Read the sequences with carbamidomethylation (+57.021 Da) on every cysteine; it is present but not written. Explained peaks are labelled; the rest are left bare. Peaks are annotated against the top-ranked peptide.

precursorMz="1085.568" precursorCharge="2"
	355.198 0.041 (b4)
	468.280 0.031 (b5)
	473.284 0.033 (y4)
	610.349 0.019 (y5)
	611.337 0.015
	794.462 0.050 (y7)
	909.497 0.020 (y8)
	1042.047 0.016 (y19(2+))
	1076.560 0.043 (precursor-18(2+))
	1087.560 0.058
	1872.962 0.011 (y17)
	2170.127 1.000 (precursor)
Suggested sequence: SPIGLYSTSNIQDALHGQLR (fairly high, 90%)
Elemental formula: C94H152N28O31
Calculated mass: 2169.1178 Da
Matched intensity: 95%
Bonds covered: 8 of 19
From protein: PDZ and LIM domain protein 3 (Pdlim3, O70209)
Protein positions: 145-164
Species: Mus musculus
Peptide ends: one end was not made by the enzyme
Residues the ladder does not order: P2-I3, Y6-Q12, A14-L15, G17-R20

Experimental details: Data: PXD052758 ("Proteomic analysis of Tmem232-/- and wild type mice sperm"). Sample: Mus musculus. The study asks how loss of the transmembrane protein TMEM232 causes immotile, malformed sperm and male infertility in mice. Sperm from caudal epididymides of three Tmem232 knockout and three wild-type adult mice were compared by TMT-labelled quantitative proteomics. Sample details: material: sperm from caudal epididymis; time: 8 weeks old; multiplexed genotypes: Tmem232 knockout and wild type. Digestion was done with trypsin. Acquired on timsTOF Pro. These are deconvoluted peaks, so an ion of higher charge, the precursor included, can appear at its 1+ m/z.